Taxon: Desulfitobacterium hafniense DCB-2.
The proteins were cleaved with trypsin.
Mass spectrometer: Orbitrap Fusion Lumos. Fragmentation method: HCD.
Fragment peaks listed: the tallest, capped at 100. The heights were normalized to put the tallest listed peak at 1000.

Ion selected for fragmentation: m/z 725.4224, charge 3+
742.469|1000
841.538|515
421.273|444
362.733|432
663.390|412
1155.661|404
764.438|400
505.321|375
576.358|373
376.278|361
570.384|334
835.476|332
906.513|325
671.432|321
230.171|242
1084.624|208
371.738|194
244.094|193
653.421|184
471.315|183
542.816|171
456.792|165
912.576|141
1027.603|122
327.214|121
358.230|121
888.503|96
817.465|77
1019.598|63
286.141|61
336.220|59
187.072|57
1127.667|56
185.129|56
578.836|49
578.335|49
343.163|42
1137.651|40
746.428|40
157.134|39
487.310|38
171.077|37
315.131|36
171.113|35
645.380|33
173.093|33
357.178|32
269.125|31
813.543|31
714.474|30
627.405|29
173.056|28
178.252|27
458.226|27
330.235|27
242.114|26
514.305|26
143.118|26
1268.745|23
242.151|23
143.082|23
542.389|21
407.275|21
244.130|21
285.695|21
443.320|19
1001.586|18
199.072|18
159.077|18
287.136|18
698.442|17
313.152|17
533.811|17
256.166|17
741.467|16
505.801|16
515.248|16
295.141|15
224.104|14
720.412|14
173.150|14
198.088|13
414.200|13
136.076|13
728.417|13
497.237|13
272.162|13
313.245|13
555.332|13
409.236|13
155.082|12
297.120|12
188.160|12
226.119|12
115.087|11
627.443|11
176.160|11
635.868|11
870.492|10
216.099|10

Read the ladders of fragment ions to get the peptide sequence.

The precursor ion at m/z 725.4224 carries charge 3+, so its neutral mass is 2173.245 Da.

The y series is read from the C-terminus and starts from water plus a proton (19.018):
y1 376.278: +357.260 = K(+229.16)
y2 505.321: +129.043 = E
y3 576.358: +71.037 = A
y4 663.390: +87.032 = S
y5 764.438: +101.048 = T
y6 835.476: +71.038 = A
y7 906.513: +71.037 = A
y8 1019.598: +113.085 = L/I
From the final y ion to the whole peptide (MH+): 1154.65 = a gap, not read here

The b ions, taken from the N-terminus, build up from a proton (1.007):
b1 358.230: +357.223 = Q with the terminal +229.16
b2 471.315: +113.085 = L/I
b3 570.384: +99.069 = V
b4 671.432: +101.048 = T
b5 742.469: +71.037 = A
b6 841.538: +99.069 = V
b7 912.576: +71.038 = A
b8 1027.603: +115.027 = D
b9 1084.624: +57.021 = G
b10 1155.661: +71.037 = A
b11 1268.745: +113.084 = L/I

(+229.16)-QLVTAVADGAIAATSAEK(+229.16) matches; calculated mass 2173.236 Da. The masses do not tell L from I, so that choice is not read from the ladders.

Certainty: 99%
Labelled peaks: 115.087 -> int. AA-CO, 143.082 -> int. AA, 143.118 -> int. AV-CO, 155.082 -> int. TA-H2O, 157.134 -> int. AI-CO, 159.077 -> int. SA, 171.113 -> int. AV, 173.056 -> int. DG, 173.093 -> int. TA, 185.129 -> int. AI, 187.072 -> int. AD, 226.119 -> int. AAT-H2O, 230.171 -> tag ion, 242.151 -> int. AVA, 244.094 -> int. ADG, 244.130 -> int. AAT, 256.166 -> int. AIA, 272.162 -> int. VTA, 286.141 -> int. VAD, 315.131 -> int. ADGA, 330.235 -> a1, 343.163 -> int. VADG, 357.178 -> int. AVAD, 358.230 -> b1, 376.278 -> y1, 409.236 -> y6-H2O++, 443.320 -> a2, 471.315 -> b2, 487.310 -> y2-H2O, 505.321 -> y2, 542.389 -> a3, 570.384 -> b3, 576.358 -> y3, 645.380 -> y4-H2O, 653.421 -> b4-H2O, 663.390 -> y4, 671.432 -> b4, 714.474 -> a5, 742.469 -> b5, 746.428 -> y5-H2O, 764.438 -> y5, 813.543 -> a6, 817.465 -> y6-H2O, 835.476 -> y6, 841.538 -> b6, 888.503 -> y7-H2O, 906.513 -> y7, 912.576 -> b7, 1001.586 -> y8-H2O, 1019.598 -> y8, 1027.603 -> b8, 1084.624 -> b9, 1127.667 -> a10, 1137.651 -> b10-H2O, 1155.661 -> b10, 1268.745 -> b11